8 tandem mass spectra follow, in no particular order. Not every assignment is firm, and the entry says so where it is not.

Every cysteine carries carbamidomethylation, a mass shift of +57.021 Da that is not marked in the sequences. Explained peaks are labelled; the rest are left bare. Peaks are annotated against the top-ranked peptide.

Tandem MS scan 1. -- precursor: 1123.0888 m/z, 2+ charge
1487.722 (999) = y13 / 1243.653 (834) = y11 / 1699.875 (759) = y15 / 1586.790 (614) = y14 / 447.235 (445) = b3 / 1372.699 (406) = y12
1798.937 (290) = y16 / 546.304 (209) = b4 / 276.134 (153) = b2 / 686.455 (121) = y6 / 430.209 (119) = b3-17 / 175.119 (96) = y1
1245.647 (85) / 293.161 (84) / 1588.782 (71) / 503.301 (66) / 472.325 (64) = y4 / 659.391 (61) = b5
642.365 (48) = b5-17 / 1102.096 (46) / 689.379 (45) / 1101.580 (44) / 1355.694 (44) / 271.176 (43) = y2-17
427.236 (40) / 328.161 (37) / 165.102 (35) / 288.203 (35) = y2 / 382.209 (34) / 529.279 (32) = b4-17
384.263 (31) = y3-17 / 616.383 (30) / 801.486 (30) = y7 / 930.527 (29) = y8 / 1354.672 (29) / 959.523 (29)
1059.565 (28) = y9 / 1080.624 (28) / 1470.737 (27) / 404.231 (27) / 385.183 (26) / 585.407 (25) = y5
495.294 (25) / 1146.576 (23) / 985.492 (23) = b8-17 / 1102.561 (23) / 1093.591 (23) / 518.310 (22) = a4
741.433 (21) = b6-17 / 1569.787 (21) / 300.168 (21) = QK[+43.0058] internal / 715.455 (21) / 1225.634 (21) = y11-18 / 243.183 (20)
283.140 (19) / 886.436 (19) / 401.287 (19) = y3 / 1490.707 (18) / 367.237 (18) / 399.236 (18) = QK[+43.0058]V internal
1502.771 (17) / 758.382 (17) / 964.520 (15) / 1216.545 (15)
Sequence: FQK[+43.0058]VLVDEPSEEDTIAILR 90%
Protein match: Chaperone protein ClpB (clpB, Q9HVN5)
Residues: 333-351

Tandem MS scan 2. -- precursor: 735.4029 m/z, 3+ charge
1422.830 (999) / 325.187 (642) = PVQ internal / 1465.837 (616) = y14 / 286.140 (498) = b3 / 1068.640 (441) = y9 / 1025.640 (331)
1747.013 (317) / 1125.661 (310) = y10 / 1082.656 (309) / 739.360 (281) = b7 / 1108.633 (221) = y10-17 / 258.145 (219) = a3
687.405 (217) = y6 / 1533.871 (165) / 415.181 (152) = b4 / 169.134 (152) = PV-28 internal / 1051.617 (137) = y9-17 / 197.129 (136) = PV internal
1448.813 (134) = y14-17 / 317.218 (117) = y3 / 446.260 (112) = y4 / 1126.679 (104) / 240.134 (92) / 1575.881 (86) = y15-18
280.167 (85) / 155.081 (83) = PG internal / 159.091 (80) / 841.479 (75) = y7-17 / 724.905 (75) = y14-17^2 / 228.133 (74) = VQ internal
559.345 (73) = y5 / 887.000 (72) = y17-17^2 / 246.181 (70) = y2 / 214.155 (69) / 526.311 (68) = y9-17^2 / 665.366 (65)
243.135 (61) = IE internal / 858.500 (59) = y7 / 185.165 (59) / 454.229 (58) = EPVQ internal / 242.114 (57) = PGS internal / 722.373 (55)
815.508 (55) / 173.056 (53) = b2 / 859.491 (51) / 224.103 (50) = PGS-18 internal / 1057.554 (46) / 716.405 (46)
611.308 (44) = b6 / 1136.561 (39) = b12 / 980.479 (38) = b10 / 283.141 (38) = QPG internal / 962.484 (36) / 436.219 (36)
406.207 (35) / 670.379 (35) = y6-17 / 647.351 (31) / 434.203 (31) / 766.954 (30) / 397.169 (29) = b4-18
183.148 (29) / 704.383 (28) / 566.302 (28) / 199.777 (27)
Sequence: DGIEPVQPGSVGPLK[+43.0058]QIEAVK 90%
Protein match: Aconitate hydratase B (acnB, Q9I2V5)
Residues: 207-227

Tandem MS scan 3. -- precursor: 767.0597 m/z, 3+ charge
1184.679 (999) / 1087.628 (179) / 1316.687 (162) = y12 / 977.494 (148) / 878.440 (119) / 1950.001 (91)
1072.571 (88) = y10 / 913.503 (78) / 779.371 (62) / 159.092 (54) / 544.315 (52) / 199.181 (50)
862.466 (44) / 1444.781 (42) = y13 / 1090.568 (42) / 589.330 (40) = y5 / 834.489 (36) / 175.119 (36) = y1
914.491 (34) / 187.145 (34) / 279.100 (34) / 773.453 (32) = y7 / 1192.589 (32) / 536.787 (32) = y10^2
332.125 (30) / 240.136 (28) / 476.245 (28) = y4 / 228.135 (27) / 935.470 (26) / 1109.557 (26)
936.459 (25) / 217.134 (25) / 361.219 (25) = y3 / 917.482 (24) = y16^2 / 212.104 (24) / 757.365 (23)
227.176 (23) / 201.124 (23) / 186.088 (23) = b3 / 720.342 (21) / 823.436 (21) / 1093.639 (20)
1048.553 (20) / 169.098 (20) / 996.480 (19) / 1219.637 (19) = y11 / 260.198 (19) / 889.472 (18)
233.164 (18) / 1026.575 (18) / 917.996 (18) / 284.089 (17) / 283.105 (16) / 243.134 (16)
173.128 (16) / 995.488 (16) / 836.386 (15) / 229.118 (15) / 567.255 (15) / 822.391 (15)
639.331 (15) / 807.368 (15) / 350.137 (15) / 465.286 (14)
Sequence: GGAYDFLEKPFPSDALLDSVR selected as M+2 90%
Protein match: C4-dicarboxylate transport transcriptional regulatory protein DctD (dctD, Q9HU19)
Residues: 103-123

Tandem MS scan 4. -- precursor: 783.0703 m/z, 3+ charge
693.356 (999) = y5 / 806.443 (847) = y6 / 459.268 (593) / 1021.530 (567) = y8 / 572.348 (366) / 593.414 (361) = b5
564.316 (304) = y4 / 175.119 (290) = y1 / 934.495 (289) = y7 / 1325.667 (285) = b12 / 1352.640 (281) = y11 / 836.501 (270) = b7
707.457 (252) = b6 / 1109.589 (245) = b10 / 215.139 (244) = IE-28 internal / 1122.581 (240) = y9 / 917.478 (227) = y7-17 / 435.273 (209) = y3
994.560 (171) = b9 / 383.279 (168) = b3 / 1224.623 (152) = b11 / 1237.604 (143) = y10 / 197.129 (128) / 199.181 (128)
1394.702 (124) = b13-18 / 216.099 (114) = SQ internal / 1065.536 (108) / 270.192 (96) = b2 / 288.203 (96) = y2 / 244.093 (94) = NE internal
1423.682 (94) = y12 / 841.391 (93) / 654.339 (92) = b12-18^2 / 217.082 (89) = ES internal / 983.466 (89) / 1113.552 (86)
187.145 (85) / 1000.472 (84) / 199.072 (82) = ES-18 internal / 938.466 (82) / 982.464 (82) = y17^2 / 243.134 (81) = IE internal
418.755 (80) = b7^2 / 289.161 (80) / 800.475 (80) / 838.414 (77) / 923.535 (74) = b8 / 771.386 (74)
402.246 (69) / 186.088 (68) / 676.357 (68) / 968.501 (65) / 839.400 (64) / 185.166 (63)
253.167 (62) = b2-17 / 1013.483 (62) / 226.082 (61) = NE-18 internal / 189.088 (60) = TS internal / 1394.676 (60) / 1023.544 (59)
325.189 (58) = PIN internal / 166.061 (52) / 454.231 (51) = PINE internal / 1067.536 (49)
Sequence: IRIPINESADDTSQIEEFIR selected as M+1 99%
Protein match: 4-hydroxyphenylpyruvate dioxygenase (hpd, Q9I576)
Residues: 218-237

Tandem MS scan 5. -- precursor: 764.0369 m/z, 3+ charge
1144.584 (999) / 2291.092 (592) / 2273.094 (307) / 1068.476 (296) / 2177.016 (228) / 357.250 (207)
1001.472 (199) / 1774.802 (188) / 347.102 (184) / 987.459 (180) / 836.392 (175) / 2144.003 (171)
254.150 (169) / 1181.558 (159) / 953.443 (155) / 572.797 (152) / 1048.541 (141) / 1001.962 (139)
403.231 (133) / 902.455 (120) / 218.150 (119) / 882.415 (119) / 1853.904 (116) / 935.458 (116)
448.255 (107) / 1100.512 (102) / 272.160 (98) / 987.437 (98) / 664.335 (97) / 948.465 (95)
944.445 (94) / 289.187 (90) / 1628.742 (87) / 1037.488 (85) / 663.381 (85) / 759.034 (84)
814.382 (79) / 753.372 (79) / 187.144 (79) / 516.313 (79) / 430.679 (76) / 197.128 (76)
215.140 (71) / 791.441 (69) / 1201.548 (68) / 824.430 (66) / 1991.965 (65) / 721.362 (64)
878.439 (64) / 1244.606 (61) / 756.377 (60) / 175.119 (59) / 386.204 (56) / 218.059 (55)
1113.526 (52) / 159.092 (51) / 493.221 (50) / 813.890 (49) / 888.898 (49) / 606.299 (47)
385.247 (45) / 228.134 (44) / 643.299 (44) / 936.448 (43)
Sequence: not identified

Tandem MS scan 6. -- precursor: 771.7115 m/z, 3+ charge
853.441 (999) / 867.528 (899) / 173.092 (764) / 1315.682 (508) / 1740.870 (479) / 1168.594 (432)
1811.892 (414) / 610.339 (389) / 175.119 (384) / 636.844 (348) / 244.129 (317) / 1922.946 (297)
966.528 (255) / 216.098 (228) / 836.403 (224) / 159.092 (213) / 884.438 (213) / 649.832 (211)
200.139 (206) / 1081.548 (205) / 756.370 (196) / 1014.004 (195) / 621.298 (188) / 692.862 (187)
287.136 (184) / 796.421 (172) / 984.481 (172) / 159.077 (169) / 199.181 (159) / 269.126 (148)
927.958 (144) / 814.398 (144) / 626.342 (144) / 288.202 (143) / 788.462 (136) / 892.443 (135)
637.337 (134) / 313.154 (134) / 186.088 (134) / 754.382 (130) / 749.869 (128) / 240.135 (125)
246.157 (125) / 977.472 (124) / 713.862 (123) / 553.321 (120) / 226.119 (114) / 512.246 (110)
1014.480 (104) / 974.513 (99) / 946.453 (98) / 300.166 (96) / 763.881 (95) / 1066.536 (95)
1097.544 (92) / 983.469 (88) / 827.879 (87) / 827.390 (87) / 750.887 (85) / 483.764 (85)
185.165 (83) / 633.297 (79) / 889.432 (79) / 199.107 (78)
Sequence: none found

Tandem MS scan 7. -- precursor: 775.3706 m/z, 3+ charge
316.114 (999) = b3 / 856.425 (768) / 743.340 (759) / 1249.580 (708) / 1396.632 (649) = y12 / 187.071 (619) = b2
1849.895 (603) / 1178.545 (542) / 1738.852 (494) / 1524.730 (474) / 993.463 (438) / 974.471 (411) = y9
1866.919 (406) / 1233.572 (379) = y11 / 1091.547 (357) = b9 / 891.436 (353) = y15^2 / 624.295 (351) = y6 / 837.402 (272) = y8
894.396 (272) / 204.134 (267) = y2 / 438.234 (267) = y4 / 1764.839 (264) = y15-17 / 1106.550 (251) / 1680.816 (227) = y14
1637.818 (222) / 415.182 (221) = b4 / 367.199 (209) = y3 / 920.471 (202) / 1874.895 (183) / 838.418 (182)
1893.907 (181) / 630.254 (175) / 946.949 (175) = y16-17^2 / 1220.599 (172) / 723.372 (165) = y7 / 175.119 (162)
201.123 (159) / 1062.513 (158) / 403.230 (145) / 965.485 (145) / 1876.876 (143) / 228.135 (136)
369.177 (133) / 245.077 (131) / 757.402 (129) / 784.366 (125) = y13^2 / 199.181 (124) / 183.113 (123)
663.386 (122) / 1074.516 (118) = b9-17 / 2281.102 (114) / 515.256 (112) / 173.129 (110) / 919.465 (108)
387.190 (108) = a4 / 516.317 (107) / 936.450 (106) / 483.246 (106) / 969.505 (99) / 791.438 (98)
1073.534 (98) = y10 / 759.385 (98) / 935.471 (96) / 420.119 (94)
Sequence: ADEVQTLK[+43.0058]YCVHNVADAYGK 90%
Protein match: Glutamine synthetase (glnA, Q9HU65)
Residues: 233-252

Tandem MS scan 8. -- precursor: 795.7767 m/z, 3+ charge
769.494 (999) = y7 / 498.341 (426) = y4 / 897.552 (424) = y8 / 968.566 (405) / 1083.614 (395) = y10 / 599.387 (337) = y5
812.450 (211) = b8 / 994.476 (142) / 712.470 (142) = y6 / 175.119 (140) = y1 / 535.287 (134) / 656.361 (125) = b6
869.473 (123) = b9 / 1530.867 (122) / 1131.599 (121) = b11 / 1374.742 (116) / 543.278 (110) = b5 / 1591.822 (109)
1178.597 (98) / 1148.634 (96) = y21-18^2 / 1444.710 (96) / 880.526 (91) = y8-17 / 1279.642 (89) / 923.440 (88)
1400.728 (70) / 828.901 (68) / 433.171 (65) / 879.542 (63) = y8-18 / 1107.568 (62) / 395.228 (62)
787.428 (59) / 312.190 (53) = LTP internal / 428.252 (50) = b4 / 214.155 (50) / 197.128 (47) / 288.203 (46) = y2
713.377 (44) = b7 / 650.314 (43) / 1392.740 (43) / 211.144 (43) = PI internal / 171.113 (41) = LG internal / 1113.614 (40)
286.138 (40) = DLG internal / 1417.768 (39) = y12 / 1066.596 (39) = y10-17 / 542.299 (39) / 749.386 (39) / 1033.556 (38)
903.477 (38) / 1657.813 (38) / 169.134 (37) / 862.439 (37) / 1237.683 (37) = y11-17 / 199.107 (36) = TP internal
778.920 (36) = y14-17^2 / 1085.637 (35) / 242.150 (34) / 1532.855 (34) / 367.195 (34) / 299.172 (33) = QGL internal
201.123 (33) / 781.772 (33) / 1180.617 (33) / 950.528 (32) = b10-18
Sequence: ADKLDLGVGVYK[+43.0058]DAQGLTPILR 90%
Protein match: Aromatic-amino-acid aminotransferase (phhC, P43336)
Residues: 28-49

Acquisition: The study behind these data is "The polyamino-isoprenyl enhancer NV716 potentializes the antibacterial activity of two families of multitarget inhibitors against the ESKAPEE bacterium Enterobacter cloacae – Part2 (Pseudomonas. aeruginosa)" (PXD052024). Derived from Pseudomonas aeruginosa BWHPSA046. Lysate (1 mg/mL) incubated with CyC32yne 200 µM or DMSO overnight; click reaction with desthiobiotin-PEG3-azide; acetone precipitation; streptavidin enrichment; in-gel trypsin digestion; nanoLC-MS/MS on Q Exactive Plus (HCD). The proteins underwent trypsin digestion. The experiment used Q Exactive Plus as its mass spectrometer. Fragment m/z values are singly charged equivalents where a charge could be assigned, and as recorded otherwise.